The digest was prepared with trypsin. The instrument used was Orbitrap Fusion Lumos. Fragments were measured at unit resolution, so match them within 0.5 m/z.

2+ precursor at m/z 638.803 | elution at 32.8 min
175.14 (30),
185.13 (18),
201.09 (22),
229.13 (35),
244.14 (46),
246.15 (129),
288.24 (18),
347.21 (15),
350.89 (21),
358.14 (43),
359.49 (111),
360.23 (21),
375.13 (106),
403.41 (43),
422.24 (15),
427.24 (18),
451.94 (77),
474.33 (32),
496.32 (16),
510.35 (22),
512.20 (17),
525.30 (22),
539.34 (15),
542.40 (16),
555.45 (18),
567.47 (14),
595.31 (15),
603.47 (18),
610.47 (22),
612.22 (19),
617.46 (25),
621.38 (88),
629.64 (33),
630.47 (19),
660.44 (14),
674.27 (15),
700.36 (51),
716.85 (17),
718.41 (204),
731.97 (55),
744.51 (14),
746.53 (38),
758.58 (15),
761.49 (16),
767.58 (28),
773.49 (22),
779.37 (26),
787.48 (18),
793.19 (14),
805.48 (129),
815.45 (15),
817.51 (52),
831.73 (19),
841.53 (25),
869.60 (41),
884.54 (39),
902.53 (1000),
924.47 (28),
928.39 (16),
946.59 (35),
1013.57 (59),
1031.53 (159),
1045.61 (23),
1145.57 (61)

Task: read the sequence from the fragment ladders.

Precursor m/z = 638.803, charge = 2+, neutral mass = 1275.591 Da.

Take water plus a proton (19.018) as the start and read the y series from the C-terminus:
y1 175.14: +156.12 = R
y2 288.24: +113.10 = L/I
y(n) 474.33: +186.09 = tentatively W, or A + D, or E + G, or S + V, order unknown
y(n) 621.38: +147.05 = F
y(n) 718.41: +97.03 = P
y(n) 805.48: +87.07 = S
y(n) 902.53: +97.05 = P
y(n) 1031.53: +129.00 = E
y(n) 1145.57: +114.04 = N
Final y -> MH+: 131.03 = M

From the N-terminus, the b series, with one proton (1.007) as its origin:
b2 246.15: +245.14 = tentatively M + N, order unknown
b3 375.13: +128.98 = E

Together the steps give MNEPSPF(186.09 Da)LR, with each open stretch written as its mass. Read L as L or I.

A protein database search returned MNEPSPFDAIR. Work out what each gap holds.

- DA: calculated 186.064, observed 186.09
Its calculated mass is 1275.592 Da, and the precursor gives 1275.591.

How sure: secure, 99%
Fragment ions:
- 175.14: y1
- 229.13: b2-NH3
- 246.15: b2
- 288.24: y2
- 358.14: b3-NH3
- 359.49: y6(2+) or y3
- 375.13: b3
- 403.41: y7(2+)
- 451.94: y8(2+)
- 474.33: y4
- 621.38: y5
- 700.36: y6-H2O
- 718.41: y6
- 805.48: y7
- 884.54: y8-H2O
- 902.53: y8
- 1013.57: y9-H2O
- 1031.53: y9
- 1145.57: y10